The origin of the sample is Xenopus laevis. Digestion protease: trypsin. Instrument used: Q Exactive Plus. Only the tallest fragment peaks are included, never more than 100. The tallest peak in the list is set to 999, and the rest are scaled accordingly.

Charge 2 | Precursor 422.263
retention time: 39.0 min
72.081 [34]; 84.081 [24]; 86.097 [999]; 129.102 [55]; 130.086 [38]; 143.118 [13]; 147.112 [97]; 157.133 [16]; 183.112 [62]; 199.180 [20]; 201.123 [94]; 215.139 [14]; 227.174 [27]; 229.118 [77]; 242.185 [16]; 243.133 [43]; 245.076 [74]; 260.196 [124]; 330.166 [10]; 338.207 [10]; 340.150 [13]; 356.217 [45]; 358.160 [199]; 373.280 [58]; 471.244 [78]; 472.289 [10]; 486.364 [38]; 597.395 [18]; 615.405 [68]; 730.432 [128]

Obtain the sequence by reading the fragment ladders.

Charge 2+ and m/z 422.263 put the neutral mass of the precursor at 842.511 Da.

From a start of water plus a proton (19.018), the y ions read from the C-terminal end:
y1 147.112: +128.094 = K
y2 260.196: +113.084 = L/I
y3 373.280: +113.084 = L/I
y4 486.364: +113.084 = L/I
y5 615.405: +129.041 = E
y6 730.432: +115.027 = D
Last y ion to whole peptide (MH+): 113.09 = L/I

b ladder as read from the N-terminus, with a proton (1.007) as the base:
b2 229.118: +228.111 = possibly D + L/I, or E + V, or M + P (order not shown)
b3 358.160: +129.042 = E
b4 471.244: +113.084 = L/I
Subtract the last b ion from the whole peptide (MH+, less water): 354.26 = a gap, not read here

Match = LDELLLK, mass (calc.) = 842.511 Da. The masses do not tell L from I, so that choice is not read from the ladders.

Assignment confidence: secure
Fragment ions:
imm. K-NH3 84.081
imm. L/I 86.097
y1-H2O 129.102
y1-NH3 130.086
y1 147.112
int LL-CO 199.180
a2 201.123
int EL-CO 215.139
int LL 227.174
b2 229.118
y2-H2O 242.185
int EL 243.133
int DE 245.076
y2 260.196
a3 330.166
int ELL-H2O 338.207
b3-H2O 340.150
int ELL 356.217
b3 358.160
y3 373.280
b4 471.244
y4 486.364
y5-H2O 597.395
y5 615.405
y6 730.432